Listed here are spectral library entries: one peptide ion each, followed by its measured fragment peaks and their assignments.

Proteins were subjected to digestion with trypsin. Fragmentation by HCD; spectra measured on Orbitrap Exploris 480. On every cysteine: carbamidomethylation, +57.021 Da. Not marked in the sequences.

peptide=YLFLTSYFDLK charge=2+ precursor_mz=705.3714
120.081 68 Imm-F
129.066 6
129.102 32 y1-H2O
130.086 12 y1-NH3
136.076 100 Imm-Y
136.082 6
143.118 24
147.113 21 y1
171.113 9
186.124 5
198.124 5
199.108 5
216.098 5
228.134 6
233.165 15 int(LF-CO)
249.159 71 a2
260.197 13 y2
261.160 8 int(LF)
277.154 49 b2
277.172 5
375.223 8 y3
379.204 6
424.223 13 b3
426.166 10 int(YFD)
513.198 5 int(SYFD)
522.292 11 y4
614.251 7
685.356 5 y5
690.949 9
724.406 5
772.387 16 y6
817.445 7
825.690 5
873.433 40 y7
882.872 5
888.481 5
986.516 23 y8
1037.603 5
1125.586 5
1133.592 34 y9
Match probability: 99%

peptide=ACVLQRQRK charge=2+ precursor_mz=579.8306
175.119 1
204.080 2 a2
215.048 2
232.075 12 b2
232.111 1
240.134 4
331.143 6 b3
431.272 1 y3
455.781 1 y7-NH3++
464.296 1 y7++
470.277 2
492.779 2
506.776 6 b8++
515.782 100
534.325 4
535.798 3 y8-NH3++
558.819 2
562.805 2
570.308 1
570.348 1 y4-NH3
570.824 3 precursor-H2O++
571.316 27 precursor-NH3++
681.382 1
683.394 3
698.405 5 y5-NH3
728.388 2 b6
782.461 2
794.464 2
811.489 8 y6-NH3
856.443 1 b7
874.458 1
910.557 5 y7-NH3
Match probability: 99%